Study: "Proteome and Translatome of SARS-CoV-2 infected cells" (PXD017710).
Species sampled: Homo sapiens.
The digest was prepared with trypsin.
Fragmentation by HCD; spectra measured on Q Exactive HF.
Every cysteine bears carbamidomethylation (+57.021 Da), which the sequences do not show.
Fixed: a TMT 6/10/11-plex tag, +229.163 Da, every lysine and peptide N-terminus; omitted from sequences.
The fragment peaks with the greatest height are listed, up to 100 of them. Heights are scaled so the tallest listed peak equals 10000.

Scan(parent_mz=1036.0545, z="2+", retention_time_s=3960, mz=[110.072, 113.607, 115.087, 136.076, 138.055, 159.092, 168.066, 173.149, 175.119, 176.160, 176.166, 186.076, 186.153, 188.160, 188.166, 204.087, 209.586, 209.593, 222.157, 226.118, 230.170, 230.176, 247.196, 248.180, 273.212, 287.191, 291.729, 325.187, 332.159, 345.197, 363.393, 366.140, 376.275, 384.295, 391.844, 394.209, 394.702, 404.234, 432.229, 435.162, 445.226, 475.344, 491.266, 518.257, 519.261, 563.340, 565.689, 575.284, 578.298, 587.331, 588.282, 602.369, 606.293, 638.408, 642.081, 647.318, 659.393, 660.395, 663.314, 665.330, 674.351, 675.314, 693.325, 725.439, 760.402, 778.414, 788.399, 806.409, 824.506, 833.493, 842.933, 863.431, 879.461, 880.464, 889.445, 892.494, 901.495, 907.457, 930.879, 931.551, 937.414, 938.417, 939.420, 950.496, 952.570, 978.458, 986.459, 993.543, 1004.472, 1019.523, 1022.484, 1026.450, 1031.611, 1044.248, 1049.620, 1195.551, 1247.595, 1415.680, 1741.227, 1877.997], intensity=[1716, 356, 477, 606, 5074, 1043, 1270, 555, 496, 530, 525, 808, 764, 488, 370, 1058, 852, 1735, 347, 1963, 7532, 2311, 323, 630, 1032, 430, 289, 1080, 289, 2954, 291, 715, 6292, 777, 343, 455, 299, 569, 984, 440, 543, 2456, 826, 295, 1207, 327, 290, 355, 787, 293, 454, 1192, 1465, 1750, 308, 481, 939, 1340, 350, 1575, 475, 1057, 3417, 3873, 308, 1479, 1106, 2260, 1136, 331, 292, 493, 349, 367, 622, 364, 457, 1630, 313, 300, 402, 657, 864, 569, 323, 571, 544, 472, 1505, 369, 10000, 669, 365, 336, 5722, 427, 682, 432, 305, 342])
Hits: {"DSSSSLTDPQVSYVK": "99%"}
PTMs: only the fixed ones; Formula: C84[13C]8H149N19[15N]2O32; Calculated monoisotopic mass: 2070.0887 Da; Backbone bonds with an ion: 14 of 14; Order taken from the database: none
Explained peaks:
  136.076 Y immonium
  226.118 internal PQ
  230.170 tag ion
  325.187 internal PQV
  345.197 b1
  376.275 y1
  404.234 a2
  432.229 b2
  475.344 y2
  491.266 a3
  519.261 b3
  575.284 internal PQVSY
  578.298 a4
  588.282 b4-H2O
  606.293 b4
  638.408 y3
  665.330 a5
  674.351 internal PQVSYV
  675.314 b5-H2O
  693.325 b5
  725.439 y4
  778.414 a6
  788.399 b6-H2O
  806.409 b6
  824.506 y5
  879.461 a7
  880.464 a7 iso1
  889.445 b7-H2O
  907.457 b7
  952.570 y6
  1004.472 b8-H2O
  1022.484 b8
  1031.611 y7-H2O
  1049.620 y7
  1247.595 b10
  1415.680 b12-H2O